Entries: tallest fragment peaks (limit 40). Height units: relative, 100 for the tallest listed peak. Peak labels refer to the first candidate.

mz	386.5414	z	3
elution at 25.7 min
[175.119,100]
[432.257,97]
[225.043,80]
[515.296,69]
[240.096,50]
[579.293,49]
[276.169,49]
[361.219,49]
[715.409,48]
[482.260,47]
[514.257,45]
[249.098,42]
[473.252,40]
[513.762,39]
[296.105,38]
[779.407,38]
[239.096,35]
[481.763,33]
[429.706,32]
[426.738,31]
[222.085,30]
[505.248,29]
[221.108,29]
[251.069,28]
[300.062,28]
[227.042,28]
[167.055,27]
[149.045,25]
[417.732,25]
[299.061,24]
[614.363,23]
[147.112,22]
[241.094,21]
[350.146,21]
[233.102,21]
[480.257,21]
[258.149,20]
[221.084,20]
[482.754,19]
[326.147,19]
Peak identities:
175.12 y1 +R
361.22 y3 +SV
432.26 y4 +A
579.29 y5 +M(+15.99)
779.41 y7 +TV
480.26 b4
515.30 y5-CH4SO
614.36 y6-CH4SO
715.41 y7-CH4SO
513.76 y9-H2O++
514.26 y9-NH3++
Best hit: IQHTVM(+15.99)ASVR
How sure: very strong, 99%
Modified residues: oxidation on M6
Molecular formula: C48H84N16O15S
Calculated mass: 1156.6023 Da
Error: +0.1 ppm
Backbone bonds with an ion: 6 of 9
From protein: von Willebrand factor (Vwf, Q8CIZ8)
Protein positions: 482-491
Taxon: Mus musculus

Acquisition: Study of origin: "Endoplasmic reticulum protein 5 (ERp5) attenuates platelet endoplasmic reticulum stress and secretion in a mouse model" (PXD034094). The biological material was derived from Mus musculus. Sample details: genotype: wild type; material: platelet releasate; treatment: thrombin 0.5 U/ml; time: 5 min; sex: male. Digestion of the proteins employed trypsin. Spectra from Q Exactive HF, fragmentation method HCD.